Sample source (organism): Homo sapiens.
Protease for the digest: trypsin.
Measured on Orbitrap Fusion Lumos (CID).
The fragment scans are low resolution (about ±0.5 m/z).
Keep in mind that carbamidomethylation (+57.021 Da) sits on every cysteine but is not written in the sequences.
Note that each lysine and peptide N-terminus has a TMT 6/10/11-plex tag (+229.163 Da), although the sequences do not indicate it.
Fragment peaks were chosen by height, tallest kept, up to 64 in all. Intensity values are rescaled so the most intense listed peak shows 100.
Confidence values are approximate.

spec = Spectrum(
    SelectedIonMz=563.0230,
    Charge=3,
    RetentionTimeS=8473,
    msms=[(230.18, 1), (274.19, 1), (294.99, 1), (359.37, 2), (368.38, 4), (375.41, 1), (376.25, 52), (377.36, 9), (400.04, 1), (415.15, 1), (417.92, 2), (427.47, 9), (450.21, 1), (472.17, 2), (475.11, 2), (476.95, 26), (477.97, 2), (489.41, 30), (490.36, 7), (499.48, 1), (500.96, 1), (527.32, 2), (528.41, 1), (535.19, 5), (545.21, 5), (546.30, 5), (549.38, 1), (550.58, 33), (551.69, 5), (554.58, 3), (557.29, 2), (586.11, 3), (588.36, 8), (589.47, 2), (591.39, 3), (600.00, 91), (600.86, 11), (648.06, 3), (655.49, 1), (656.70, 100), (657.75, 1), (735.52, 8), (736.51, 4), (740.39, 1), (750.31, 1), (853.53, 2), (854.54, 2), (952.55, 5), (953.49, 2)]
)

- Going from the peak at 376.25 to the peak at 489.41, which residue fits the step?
  The peaks are 113.16 apart, matching leucine or isoleucine (L/I) with residue mass 113.08.

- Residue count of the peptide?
  Residue count: 11.

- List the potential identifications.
  1) NIPADIVFVLK (0.99)

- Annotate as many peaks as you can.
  {"y4++": 368.38, "y1": 376.25, "y1 13C": 377.36, "b6++": 427.47, "b7++": 476.95, "y2": 489.41, "y2 13C": 490.36, "b8++": 550.58, "y3": 588.36, "y3 13C": 589.47, "b9++": 600.00, "b10++": 656.70, "y4": 735.52, "y4 13C": 736.51, "b5": 740.39, "b6": 853.53, "b7": 952.55, "b7 13C": 953.49}

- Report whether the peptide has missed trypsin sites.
  No site was missed.

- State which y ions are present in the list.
  y1, y2, y3 and y4.